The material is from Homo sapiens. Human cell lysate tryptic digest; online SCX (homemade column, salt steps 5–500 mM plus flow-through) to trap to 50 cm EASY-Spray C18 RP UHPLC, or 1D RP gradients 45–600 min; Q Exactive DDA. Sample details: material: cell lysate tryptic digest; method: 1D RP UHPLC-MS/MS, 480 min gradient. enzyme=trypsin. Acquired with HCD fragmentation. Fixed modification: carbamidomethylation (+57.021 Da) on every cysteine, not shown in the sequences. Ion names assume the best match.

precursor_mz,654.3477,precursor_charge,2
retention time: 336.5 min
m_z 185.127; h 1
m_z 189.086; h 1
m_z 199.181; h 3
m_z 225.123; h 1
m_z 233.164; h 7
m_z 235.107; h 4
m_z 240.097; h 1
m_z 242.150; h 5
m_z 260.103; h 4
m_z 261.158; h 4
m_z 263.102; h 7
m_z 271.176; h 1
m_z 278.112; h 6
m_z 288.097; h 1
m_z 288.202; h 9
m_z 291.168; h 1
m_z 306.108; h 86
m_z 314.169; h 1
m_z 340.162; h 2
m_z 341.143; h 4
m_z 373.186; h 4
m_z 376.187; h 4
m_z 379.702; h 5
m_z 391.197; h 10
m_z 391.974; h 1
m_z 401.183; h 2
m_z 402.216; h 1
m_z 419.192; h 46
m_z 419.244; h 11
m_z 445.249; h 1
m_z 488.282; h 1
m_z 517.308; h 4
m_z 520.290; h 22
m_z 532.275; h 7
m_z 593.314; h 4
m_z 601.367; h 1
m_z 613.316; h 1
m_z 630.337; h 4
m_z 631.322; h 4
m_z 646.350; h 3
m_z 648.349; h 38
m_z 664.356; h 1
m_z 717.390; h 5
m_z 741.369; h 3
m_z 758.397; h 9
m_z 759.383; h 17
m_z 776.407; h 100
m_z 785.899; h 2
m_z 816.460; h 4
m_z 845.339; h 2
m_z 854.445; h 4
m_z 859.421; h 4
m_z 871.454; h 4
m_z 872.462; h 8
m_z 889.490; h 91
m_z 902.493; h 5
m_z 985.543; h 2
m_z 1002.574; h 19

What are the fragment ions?
233.16 = FL-CO internal, 242.15 = LQ internal, 261.16 = FL internal, 271.18 = y2-NH3, 278.11 = a2, 288.10 = b2-H2O, 288.20 = y2, 306.11 = b2, 379.70 = y6-H2O++, 391.20 = a3, 401.18 = b3-H2O, 402.22 = y3-NH3, 419.19 = b3, 419.24 = y3, 445.25 = y7++, 520.29 = y4, 532.28 = b4, 630.34 = y5-H2O, 631.32 = y5-NH3, 648.35 = y5, 758.40 = y6-H2O, 759.38 = y6-NH3, 776.41 = y6, 872.46 = y7-NH3, 889.49 = y7, 985.54 = y8-NH3, 1002.57 = y8

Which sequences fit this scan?
(+43.01)-DFLLQQTMLR
Probability correct: 0.99

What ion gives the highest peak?
m/z 776.407 is labelled y6, which refers to the last 6 residues (QQTMLR), charge 1+.